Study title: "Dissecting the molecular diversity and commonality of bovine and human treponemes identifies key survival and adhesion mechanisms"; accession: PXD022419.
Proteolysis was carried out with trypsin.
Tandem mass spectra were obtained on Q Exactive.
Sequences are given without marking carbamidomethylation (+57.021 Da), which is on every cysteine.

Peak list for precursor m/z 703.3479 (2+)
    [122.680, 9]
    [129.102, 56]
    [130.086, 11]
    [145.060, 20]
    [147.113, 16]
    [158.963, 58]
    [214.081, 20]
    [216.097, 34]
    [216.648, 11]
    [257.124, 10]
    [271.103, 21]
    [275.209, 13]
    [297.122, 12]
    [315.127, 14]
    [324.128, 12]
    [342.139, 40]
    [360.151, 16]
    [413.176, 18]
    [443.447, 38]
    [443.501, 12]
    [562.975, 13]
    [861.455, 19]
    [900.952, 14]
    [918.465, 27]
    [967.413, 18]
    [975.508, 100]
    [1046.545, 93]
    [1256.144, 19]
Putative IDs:
1) GSSGAAGGAGESEIKK	probable, 90%
Mods: none
Theoretical neutral mass: 1404.6845 Da
Intensity explained: 65%
Protein match: DUF5940 domain-containing protein (HMPREF9195_01244, A0AA87TGM3)
Precursor neutral mass: 1404.681 Da
Order not shown by the fragments: G1-S2, S3-A5, G7-I14
What each peak is: 147.113 = y1+, 275.209 = y2+, 975.508 = y10+, 1046.545 = y11+, 145.060 = b2+, 360.151 = b5+, 129.102 = y1-H2O+, 130.086 = y1-NH3+, 214.081 = b3-H2O+, 271.103 = b4-H2O+, 342.139 = b5-H2O+, 413.176 = b6-H2O+, 216.097 = internal SGA, 257.124 = internal GAAG, 315.127 = internal GAGE